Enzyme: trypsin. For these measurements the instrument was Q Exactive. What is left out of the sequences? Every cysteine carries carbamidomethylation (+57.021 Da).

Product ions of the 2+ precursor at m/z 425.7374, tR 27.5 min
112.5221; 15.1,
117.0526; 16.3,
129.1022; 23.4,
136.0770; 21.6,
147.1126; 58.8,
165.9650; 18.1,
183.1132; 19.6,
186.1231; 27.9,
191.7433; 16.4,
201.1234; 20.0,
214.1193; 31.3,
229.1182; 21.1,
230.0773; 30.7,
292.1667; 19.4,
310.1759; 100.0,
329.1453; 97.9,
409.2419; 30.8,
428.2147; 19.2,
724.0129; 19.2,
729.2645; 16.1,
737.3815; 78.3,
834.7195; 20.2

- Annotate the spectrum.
  147.1126 = y1 +K; 310.1759 = y2 +Y; 409.2419 = y3 +V; 737.3815 = y6 +DNV; 229.1182 = b2 +LD; 129.1022 = y1-H2O; 292.1667 = y2-H2O; 201.1234 = a2; 186.1231 = int. NV-CO; 214.1193 = int. NV; 230.0773 = int. DN; 329.1453 = int. DNV; 428.2147 = int. DNVV; 136.0770 = Y immonium

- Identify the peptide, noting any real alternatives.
  LDNVVYK 0.98

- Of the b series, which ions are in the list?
  b2.

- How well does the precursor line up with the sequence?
  Computed m/z 425.7371, giving +0.7 ppm error.